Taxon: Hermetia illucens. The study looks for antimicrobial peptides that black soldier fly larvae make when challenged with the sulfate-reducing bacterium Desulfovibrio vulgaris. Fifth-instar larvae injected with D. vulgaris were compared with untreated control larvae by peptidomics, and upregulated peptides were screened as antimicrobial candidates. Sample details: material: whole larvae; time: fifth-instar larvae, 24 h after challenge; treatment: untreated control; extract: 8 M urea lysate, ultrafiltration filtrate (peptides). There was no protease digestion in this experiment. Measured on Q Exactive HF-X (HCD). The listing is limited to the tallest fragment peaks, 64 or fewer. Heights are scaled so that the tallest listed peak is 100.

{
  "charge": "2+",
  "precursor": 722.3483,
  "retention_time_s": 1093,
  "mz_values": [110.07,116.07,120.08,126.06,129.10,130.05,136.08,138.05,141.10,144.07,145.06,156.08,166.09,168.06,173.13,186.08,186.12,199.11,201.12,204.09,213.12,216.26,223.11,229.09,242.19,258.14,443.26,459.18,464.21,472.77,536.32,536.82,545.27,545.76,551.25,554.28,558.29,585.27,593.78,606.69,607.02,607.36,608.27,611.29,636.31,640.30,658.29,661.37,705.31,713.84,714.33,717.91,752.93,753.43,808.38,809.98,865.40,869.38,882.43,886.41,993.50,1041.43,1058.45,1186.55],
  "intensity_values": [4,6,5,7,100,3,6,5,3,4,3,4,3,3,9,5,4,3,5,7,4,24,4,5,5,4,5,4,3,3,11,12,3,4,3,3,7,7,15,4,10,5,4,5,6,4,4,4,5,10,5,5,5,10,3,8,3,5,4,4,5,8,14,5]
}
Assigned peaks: 166.09 is y1; 223.11 is y2; 636.31 is y6; 886.41 is y8; 1058.45 is y10; 1186.55 is y11; 593.78 is y11^2+; 145.06 is b2; 258.14 is b3; 443.26 is b5; 558.29 is b6; 808.38 is b8; 993.50 is b10; 554.28 is b11^2+; 611.29 is b12^2+; 869.38 is y8-NH3; 1041.43 is y10-NH3; 585.27 is y11-NH3^2+; 545.27 is b11-H2O^2+; 545.76 is b11-NH3^2+; 713.84 is parent-NH3^2+; 464.21 is internal-KGDY; 120.08 is imm. F; 136.08 is imm. Y
Assignment: SGIKGDYSGKNNGF, 99%
Chemical formula: C62H94N18O22
Theoretical neutral mass: 1442.6790 Da
Intensity explained: 30%
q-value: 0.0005
Source protein: Peptidase S1 domain-containing protein (HERILL_LOCUS11338, A0A7R8YYA0)
Neutral mass: 1442.682 Da